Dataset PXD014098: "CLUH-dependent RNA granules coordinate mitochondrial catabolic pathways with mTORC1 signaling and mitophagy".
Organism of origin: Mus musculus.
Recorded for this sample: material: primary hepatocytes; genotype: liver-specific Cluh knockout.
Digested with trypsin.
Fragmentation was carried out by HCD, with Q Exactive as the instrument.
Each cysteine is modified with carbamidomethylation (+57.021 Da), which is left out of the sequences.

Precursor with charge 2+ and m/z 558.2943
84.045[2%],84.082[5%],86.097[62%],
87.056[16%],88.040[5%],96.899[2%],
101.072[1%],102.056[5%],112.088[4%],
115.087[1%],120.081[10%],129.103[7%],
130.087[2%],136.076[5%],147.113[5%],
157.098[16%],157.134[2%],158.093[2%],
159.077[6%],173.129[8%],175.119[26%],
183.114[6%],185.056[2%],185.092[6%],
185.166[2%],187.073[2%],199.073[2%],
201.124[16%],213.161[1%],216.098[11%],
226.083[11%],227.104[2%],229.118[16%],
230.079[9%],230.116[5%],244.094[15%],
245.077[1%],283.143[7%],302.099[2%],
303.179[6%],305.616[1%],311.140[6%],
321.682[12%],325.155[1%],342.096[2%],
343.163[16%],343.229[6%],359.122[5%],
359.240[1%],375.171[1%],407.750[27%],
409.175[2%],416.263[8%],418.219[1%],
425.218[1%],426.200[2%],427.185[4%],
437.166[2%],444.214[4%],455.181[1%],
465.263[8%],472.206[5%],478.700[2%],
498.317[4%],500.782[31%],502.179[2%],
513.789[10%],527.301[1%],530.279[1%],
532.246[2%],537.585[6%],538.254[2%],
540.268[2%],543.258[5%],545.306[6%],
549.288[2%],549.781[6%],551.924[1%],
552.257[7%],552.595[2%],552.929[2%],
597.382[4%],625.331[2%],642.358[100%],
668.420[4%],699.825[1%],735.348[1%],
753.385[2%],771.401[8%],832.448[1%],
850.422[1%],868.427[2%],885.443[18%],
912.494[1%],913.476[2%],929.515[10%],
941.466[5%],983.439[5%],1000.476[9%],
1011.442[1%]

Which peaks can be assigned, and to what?
175.119 y1 +R; 359.240 y3 +IA; 343.229 y6(2+) +AVR; 407.750 y7(2+) +E; 929.515 y8 +D; 465.263 y8(2+); 500.782 y9(2+) +A; 187.073 b2 +DA; 302.099 b3 +D; 502.179 b5 +EA; 941.466 b9; 158.093 y1-NH3; 498.317 y4-NH3; 597.382 y5-NH3; 668.420 y6-NH3; 912.494 y8-NH3; 88.040 a1; 159.077 a2; 913.476 a9; 549.288 prec-H2O(2+); 549.781 prec-NH3(2+); 84.045 imm. E-H2O; 86.097 imm. L/I; 102.056 imm. E; 112.088 imm. R-NH3

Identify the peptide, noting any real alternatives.
1) DADEAVRIAR	0.99
Looks chimeric with: LDNEPEIQR [z=2] - 229.118 b2; 303.179 y2; 343.163 b3; 416.263 y3; 472.206 b4; 545.306 y4; 642.358 y5; 771.401 y6; 885.443 y7; 1000.476 y8